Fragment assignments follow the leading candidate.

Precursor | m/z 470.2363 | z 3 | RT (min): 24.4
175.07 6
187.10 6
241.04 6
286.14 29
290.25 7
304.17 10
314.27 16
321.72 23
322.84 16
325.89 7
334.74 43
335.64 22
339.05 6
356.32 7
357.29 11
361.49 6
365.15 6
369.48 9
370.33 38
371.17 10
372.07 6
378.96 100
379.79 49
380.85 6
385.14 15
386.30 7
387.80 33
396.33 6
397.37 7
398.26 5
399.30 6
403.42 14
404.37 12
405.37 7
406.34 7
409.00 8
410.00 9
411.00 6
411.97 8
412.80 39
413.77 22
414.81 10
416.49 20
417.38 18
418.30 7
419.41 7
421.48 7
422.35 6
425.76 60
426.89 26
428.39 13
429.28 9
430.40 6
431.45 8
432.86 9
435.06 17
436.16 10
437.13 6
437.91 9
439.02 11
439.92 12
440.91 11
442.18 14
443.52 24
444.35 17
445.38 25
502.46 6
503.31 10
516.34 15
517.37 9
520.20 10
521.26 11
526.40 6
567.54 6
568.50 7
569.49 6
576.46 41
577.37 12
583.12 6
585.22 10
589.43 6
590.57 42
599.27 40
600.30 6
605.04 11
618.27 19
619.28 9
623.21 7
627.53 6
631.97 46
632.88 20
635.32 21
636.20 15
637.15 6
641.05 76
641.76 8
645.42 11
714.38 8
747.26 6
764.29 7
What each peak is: 641.05 is y10++; 631.97 is b10++; 576.46 is y9++; 387.80 is y6++; 445.38 is y7++; 635.32 is b5+; 516.34 is y4+; 403.42 is y3+; 645.42 is y5+; 520.20 is b4+; 764.29 is b6+
Proposed peptide: KEFDDEELQKK (0.99)
Mods: none
Formula: C61H97N15O23
Precursor error: -0.8 ppm
Intensity explained: 19%
Cleavages seen: 8 of 10
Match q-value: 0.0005
From protein: Uncharacterized oxidoreductase YNL181W (PBR1, P53878)
Organism: Saccharomyces cerevisiae
Residues the ladder does not order: F3-D4, Q9-K10

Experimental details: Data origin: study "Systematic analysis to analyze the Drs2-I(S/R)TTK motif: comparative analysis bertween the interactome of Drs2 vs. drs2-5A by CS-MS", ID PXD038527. The analysed material came from Saccharomyces cerevisiae. Recorded for this sample: material: cells; treatment: DSSO crosslinking 2.5 mM; extract: GFP-Trap pull-down. Peptides were generated by digestion with trypsin. Instrument = LTQ Orbitrap Velos; fragmentation = CID. Fragments were measured at unit resolution, so match them within 0.5 m/z.